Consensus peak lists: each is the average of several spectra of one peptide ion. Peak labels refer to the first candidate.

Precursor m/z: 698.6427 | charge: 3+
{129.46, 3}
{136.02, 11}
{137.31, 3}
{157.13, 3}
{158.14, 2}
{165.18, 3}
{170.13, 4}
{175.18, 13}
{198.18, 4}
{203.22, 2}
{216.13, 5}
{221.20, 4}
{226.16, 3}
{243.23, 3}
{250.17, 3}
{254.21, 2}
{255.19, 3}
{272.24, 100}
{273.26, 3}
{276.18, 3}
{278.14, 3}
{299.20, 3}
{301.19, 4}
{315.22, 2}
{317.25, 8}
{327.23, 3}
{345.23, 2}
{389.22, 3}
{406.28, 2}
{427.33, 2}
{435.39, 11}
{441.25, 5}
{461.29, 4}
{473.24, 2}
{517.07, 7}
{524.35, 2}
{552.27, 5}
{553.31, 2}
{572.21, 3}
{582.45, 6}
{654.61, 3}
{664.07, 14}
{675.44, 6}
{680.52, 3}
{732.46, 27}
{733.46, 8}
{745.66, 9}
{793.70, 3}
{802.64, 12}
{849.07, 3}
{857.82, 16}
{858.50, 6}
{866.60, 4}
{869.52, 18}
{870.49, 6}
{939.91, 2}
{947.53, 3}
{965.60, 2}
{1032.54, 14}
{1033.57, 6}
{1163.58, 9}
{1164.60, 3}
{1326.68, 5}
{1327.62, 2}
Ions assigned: 136.02 (imm(Y)); 157.13 (y1-H2O); 175.18 (y1); 198.18 (b3-H2O); 216.13 (b3); 272.24 (y2-H2O); 435.39 (y8²⁺); 473.24 (b5-H2O); 582.45 (y10²⁺); 664.07 (y11²⁺); 675.44 (y6); 732.46 (y7); 733.46 (y7 13C); 745.66 (y12²⁺); 802.64 (y13²⁺); 857.82 (y14-H2O²⁺ or y14-NH3²⁺); 866.60 (y14²⁺); 869.52 (y8); 870.49 (y8 13C); 939.91 (y15²⁺); 1032.54 (y9); 1033.57 (y9 13C); 1163.58 (y10); 1164.60 (y10 13C); 1326.68 (y11); 1327.62 (y11 13C)
Top hit: GGTFQNYYMYHGGTNLDR [0.99]
Theoretical neutral mass: 2092.9061 Da; Share of listed intensity explained: 71%; Bonds covered: 11 of 17

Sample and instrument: The sample was obtained from Zea mays. How were the ions fragmented? By HCD. MS2 resolution: low (0.5 m/z tolerance).